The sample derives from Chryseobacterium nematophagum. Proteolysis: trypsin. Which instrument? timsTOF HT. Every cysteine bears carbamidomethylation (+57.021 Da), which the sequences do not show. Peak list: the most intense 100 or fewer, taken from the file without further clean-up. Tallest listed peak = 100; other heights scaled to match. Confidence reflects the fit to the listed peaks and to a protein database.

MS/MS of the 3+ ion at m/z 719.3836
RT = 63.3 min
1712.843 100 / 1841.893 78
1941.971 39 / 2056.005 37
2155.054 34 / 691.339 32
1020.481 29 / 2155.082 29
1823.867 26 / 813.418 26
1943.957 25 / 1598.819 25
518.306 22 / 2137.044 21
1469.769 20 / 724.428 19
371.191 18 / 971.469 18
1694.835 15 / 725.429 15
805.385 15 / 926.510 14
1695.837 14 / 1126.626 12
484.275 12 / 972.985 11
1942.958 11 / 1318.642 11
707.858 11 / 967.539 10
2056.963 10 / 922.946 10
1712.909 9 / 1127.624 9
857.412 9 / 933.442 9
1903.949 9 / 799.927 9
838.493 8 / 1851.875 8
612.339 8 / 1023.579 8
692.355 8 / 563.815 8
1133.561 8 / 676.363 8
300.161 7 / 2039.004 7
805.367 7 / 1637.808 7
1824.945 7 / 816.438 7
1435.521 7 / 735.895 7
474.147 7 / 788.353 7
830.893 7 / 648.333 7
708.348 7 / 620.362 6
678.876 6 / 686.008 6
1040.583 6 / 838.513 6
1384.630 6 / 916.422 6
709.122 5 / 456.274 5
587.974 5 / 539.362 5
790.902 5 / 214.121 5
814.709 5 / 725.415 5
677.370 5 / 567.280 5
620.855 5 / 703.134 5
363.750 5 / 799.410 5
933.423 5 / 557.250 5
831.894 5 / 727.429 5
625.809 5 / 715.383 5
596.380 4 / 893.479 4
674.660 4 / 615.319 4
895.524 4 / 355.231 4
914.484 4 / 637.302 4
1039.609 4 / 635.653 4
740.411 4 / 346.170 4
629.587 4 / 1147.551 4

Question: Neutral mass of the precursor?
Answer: Result 2155.129 Da; calc: (m/z − 1.00728) × 3.

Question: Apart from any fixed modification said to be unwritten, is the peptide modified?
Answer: No.

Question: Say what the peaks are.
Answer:
300.161	b(3)
346.170	y(6)^2+
371.191	b(4)
484.275	b(5)
567.280	y(10)^2+
612.339	b(6)
691.339	y(6)
707.858	y(13)-NH3^2+
725.415	b(7)
788.353	y(7)-NH3
805.385	y(7)
838.513	b(8)
893.479	y(16)^2+
895.524	b(9)
916.422	y(8)-NH3
933.442	y(8)
1020.481	y(9)
1023.579	b(10)
1133.561	y(10)
1318.642	y(12)

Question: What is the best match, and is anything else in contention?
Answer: DAIALQILGQISQNPEFNGK
How sure: 0.99

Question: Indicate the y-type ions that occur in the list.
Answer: y6, y7, y8, y9, y10, y12 and y16.

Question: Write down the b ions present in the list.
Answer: b3, b4, b5, b6, b7, b8, b9 and b10.

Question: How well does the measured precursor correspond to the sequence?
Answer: That is an error of +0.8 ppm, since the calculated m/z is 719.3831.

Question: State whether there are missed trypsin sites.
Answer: Missed sites: 0.